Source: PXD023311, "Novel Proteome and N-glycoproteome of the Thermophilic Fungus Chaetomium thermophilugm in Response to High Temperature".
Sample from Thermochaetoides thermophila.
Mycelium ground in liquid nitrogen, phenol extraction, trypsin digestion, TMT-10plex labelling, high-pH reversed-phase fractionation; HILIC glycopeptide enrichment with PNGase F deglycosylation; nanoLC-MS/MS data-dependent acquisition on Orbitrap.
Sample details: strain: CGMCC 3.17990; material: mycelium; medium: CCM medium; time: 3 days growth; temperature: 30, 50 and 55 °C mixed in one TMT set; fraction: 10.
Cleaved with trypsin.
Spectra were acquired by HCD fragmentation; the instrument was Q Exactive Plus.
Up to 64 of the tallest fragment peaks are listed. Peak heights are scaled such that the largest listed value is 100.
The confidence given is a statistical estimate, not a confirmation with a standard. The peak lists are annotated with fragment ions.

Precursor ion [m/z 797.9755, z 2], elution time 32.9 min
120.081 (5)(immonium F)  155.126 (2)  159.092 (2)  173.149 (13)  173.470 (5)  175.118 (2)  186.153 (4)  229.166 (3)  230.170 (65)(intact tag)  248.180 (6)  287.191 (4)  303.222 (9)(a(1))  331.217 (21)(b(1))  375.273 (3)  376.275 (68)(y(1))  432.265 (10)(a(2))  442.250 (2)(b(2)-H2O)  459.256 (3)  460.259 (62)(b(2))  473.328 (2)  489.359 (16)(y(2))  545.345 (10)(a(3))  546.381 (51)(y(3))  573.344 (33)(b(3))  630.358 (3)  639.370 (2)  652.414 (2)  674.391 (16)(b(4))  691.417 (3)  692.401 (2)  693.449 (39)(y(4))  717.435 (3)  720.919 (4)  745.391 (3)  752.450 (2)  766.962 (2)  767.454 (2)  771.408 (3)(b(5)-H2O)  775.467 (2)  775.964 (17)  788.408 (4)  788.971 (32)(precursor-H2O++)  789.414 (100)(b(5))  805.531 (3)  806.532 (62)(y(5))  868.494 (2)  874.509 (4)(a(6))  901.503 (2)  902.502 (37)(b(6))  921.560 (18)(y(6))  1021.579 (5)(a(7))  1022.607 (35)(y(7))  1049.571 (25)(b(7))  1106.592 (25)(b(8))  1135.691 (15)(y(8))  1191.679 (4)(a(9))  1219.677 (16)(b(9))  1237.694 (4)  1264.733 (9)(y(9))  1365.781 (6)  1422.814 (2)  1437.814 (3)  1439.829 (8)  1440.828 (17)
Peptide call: (tmt)-TEITDLFGIK(tmt) [firm]
PTMs: a TMT 6/10/11-plex tag on the N-terminus and a TMT 6/10/11-plex tag on K10
Chemical formula: C68[13C]8H125N13[15N]2O21
Theoretical neutral mass: 1593.9384 Da
Intensity explained: 84%
Cleavages seen: 9 of 9
Protein: 2-nitropropane dioxygenase-like protein (CTHT_0038630, G0S8M6)
Neutral mass: 1593.936 Da